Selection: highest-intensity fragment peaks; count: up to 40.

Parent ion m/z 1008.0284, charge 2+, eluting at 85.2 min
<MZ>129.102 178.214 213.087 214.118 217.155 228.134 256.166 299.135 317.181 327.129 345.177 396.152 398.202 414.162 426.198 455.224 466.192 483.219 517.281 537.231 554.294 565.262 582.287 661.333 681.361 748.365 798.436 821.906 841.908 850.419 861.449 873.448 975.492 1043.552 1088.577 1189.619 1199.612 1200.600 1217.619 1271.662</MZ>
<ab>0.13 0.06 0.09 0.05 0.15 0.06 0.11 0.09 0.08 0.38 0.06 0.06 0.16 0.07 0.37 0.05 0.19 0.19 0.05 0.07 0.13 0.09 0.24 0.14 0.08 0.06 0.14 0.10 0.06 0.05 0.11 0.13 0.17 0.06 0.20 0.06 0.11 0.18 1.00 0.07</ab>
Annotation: 217.16 [y2]; 798.44 [y8]; 345.18 [b4]; 661.33 [b7]; 748.37 [b8]; 861.45 [b9]; 975.49 [b10]; 1088.58 [b11]; 1217.62 [b12]; 821.91 [b16^2]; 850.42 [b17^2]; 1199.61 [b12-18]; 1200.60 [b12-17]; 841.91 [b17-17^2]; 317.18 [a4]; 1189.62 [a12]; 213.09 [int(PD)]; 214.12 [int(NV)]; 228.13 [int(LN)]; 256.17 [int(VGV)]; 327.13 [int(PDN)]; 426.20 [int(PDNV)]; 483.22 [int(PDNVG)]; 582.29 [int(PDNVGV)]
Call: SSGLKGMSLNLEPDNVGVVV
Est. probability: 99%
Modified residues: none
Elemental formula: C86H147N23O30S
Theoretical neutral mass: 2014.0405 Da
Precursor error: +0.9 ppm
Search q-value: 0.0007
Species: Homo sapiens
Observed mass: 2014.042 Da
Stretches of unproven order: S1-L4, K5-M7, P13-V16

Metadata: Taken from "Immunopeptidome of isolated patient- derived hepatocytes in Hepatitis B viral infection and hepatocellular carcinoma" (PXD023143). The material is from Homo sapiens. The study maps HLA class I peptides presented by primary hepatocytes isolated from liver tissue of patients with HBV infection and/or hepatocellular carcinoma, to find HBV-derived and tumour-associated antigen peptides for immunotherapy. Hepatocytes from tumour-free and tumour tissues were isolated without perfusion, HLA-I complexes were immunoprecipitated, and the eluted peptides were identified by LC-MS/MS. Recorded for this sample: extract: HLA-I bound peptides (immunoprecipitation). The peptides were not produced by a protease digestion step. Precursors were fragmented using HCD; instrument: Orbitrap Fusion Lumos.